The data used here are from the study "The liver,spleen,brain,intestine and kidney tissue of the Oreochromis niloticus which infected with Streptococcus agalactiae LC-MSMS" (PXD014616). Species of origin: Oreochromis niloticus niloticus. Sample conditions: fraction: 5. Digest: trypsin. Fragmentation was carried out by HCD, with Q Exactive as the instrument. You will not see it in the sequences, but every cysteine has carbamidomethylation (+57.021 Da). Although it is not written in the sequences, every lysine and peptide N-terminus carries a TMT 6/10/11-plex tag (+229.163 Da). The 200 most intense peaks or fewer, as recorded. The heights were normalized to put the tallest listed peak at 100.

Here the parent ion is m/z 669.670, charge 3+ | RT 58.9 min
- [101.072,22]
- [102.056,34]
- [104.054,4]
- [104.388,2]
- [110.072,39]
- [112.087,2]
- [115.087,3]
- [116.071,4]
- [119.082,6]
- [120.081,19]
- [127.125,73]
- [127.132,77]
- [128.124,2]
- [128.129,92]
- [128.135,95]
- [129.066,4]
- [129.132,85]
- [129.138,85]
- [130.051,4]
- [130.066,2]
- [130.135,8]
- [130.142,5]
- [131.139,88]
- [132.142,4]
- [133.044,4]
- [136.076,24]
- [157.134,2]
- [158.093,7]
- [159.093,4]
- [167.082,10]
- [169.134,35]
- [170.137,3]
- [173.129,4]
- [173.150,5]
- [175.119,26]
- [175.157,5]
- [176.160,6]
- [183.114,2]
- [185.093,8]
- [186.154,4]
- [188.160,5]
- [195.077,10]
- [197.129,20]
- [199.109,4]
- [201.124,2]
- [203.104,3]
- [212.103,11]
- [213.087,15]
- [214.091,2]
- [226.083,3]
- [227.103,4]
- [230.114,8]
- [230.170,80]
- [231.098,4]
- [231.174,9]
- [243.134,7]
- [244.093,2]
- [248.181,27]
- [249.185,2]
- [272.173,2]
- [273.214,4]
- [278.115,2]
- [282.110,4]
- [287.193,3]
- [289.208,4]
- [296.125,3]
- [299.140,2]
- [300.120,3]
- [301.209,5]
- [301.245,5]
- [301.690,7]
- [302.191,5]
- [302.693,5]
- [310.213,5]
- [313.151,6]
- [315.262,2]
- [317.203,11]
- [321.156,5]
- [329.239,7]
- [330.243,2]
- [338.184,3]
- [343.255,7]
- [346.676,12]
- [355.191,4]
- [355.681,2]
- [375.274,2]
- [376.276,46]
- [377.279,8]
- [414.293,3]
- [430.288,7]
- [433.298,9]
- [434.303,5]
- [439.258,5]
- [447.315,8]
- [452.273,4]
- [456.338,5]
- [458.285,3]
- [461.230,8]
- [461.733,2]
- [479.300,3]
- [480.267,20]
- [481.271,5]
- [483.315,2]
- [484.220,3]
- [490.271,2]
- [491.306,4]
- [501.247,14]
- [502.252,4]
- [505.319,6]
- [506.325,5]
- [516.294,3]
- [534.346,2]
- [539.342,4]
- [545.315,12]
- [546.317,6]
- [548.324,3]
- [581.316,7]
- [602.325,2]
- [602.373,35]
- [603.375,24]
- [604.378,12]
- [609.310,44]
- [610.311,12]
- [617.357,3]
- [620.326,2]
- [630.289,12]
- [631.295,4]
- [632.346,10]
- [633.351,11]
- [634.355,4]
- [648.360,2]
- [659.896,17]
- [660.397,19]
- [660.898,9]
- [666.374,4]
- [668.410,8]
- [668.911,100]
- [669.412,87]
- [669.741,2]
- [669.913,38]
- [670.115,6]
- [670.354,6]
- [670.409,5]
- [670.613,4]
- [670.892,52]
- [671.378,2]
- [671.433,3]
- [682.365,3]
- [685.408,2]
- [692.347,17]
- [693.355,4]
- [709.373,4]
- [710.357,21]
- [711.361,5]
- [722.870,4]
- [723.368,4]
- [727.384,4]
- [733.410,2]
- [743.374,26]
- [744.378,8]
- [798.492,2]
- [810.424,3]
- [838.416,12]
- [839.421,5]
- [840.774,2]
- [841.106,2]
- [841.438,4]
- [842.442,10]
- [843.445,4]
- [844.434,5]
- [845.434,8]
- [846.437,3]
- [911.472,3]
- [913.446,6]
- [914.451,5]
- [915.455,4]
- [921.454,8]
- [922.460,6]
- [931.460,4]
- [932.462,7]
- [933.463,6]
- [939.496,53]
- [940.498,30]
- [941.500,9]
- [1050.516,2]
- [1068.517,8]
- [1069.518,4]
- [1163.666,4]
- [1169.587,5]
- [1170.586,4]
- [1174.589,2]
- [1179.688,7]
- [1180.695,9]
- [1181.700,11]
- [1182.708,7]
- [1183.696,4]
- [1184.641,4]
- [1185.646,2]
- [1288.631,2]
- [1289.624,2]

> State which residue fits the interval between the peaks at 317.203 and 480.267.
Between the peaks lies a gap of 163.064, matching tyrosine (Y), for which the residue mass is 163.063.

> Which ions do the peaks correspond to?
175.119 y1; 338.184 y2; 501.247 y3; 630.289 y4; 743.374 y5; 842.442 y6; 939.496 y7; 1169.587 y9; 317.203 b1; 480.267 b2; 609.310 b3; 710.357 b4; 838.416 b5; 1068.517 b7; 158.093 y1-NH3; 321.156 y2-NH3; 484.220 y3-NH3; 692.347 b4-H2O; 921.454 b6-H2O; 289.208 a1; 452.273 a2; 581.316 a3; 682.365 a4; 810.424 a5; 310.213 internal-PVL; 439.258 internal-EPVL; 101.072 imm(Q); 102.056 imm(E); 112.087 imm(R-NH3); 136.076 imm(Y); 230.170 tag ion; 127.125 tag reporter; 127.132 tag reporter; 128.124 tag reporter; 128.129 tag reporter; 128.135 tag reporter; 129.132 tag reporter; 129.138 tag reporter; 130.135 tag reporter; 130.142 tag reporter; 131.139 tag reporter; 132.142 tag reporter isotope; 231.174 tag ion isotope; 481.271 b2 isotope; 502.252 y3 isotope; 610.311 b3 isotope; 631.295 y4 isotope; 693.355 b4-H2O isotope; 711.361 b4 isotope; 744.378 y5 isotope; 839.421 b5 isotope; 843.445 y6 isotope; 922.460 b6-H2O isotope; 940.498 y7 isotope; 941.500 y7 2nd isotope; 1069.518 b7 isotope; 1170.586 y9 isotope

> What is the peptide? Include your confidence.
SYETQTEPVLEYYR
How sure: firm, 99%

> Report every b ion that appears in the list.
b1, b2, b3, b4, b5 and b7.

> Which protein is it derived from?
GTP:AMP phosphotransferase AK3, mitochondrial (ak3, A0A669CV18), residues 174 to 187.

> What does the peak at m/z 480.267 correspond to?
Ion b2 is the peak at m/z 480.267: the first 2 residues (SY), charge 1+.

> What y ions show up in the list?
y1, y2, y3, y4, y5, y6, y7 and y9.